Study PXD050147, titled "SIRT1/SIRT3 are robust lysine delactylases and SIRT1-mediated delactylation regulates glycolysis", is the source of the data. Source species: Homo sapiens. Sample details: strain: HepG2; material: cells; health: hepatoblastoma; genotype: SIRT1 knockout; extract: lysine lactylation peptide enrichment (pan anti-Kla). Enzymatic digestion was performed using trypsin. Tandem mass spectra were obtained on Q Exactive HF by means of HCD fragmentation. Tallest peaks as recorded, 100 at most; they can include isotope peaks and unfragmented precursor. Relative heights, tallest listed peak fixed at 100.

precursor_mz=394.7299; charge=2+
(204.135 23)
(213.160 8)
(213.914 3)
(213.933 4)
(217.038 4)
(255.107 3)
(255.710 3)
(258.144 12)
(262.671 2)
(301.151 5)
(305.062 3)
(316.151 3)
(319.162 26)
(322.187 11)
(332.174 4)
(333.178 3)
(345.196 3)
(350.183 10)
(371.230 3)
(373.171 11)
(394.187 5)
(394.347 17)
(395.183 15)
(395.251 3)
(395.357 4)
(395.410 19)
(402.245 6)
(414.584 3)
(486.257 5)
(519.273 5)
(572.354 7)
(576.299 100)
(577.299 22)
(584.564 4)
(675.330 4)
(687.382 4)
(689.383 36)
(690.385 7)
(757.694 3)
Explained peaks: 204.135 y2 +GK; 319.162 y3 +D; 576.299 y5 +GK(+72.02); 689.383 y6 +L; 345.196 y6(2+); 213.160 b2 +VL; 301.151 y3-H2O; 258.144 int GK(+72.02); 316.151 int K(+72.02)D; 371.230 int LGK(+72.02); 373.171 int GK(+72.02)D; 486.257 int LGK(+72.02)D; 577.299 y5+i; 690.385 y6+i
Peptide: VLGK(+72.02)DGK (0.75)
Observed mass: 787.445 Da